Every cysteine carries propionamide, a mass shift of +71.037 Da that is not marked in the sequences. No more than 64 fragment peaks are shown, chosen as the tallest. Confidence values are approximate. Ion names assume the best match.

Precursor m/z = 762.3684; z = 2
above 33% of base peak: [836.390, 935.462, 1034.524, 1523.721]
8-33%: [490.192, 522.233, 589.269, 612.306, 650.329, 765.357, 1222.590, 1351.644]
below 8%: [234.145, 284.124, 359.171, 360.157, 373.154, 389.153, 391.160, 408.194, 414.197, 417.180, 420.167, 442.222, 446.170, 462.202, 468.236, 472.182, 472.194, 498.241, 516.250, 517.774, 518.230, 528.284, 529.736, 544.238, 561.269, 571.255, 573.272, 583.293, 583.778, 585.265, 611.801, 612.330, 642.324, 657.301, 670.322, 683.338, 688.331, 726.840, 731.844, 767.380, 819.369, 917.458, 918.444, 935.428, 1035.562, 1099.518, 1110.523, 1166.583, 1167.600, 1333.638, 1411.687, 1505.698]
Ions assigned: 234.145 (y2); 408.194 (y3); 522.233 (y4); 650.329 (y5); 765.357 (y6); 836.390 (y7); 935.462 (y8); 468.236 (y8++); 1034.524 (y9); 517.774 (y9++); 583.293 (y10++); 1222.590 (y11); 611.801 (y11++); 1351.644 (y12); 726.840 (y13++); 490.192 (b5); 589.269 (b6); 688.331 (b7); 391.160 (y3-NH3); 819.369 (y7-NH3); 917.458 (y8-H2O); 918.444 (y8-NH3); 1333.638 (y12-H2O); 284.124 (b3-H2O); 472.182 (b5-H2O); 571.255 (b6-H2O); 670.322 (b7-H2O); 1099.518 (b11-NH3); 462.202 (a5); 561.269 (a6); 1523.721 (precursor); 417.180 (EGMV internal); 612.306 (y11++ isotope)
Call: ATEGMVVADKNCSK [very strong]
Molecular formula: C61H106N18O23S2
Mass error: +6.7 ppm
Intensity explained: 82%
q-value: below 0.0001
Observed mass: 1522.722 Da

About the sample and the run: The sample comes from Homo sapiens. The sample: material: cerebral cortex; clinical group: Alzheimer disease; extract: sarkosyl-insoluble fraction. Protease: trypsin. Spectra were acquired on timsTOF Pro.